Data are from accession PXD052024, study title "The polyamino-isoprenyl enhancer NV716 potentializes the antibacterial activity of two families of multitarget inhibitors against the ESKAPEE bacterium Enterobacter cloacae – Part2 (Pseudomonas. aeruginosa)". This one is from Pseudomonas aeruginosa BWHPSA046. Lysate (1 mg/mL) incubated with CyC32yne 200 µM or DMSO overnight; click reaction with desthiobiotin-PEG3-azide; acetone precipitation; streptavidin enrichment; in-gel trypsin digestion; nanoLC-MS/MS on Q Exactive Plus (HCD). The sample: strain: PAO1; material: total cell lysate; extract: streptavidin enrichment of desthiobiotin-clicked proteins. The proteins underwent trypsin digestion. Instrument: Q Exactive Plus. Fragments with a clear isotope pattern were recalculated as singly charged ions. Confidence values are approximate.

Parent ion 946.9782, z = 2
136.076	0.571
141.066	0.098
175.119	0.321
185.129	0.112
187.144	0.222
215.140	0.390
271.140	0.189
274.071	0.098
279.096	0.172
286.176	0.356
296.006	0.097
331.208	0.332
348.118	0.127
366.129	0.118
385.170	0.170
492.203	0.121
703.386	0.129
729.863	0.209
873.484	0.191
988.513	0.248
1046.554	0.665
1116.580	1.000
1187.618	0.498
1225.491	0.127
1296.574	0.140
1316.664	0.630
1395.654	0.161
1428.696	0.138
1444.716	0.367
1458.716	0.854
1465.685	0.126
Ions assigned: 175.119 = y1, 331.208 = y3, 703.386 = y6, 873.484 = y8, 988.513 = y9, 1116.580 = y11, 1187.618 = y12, 1316.664 = y13, 1444.716 = y14, 215.140 = b2, 286.176 = b3, 187.144 = a2, 185.129 = int(LA), 136.076 = immonium Y
Sequence: TLAYQEAGADGIC[+57.0215]LVGVR
Confidence: 99%
Other possibilities: none close
Mods: carbamidomethylation on C13
Calculated monoisotopic mass: 1891.9462 Da
Intensity explained: 60%
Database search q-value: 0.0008
Neutral mass: 1891.942 Da
Residues the ladder does not order: T1-L2, G8-A9, G11-I12, C13-V15, G16-V17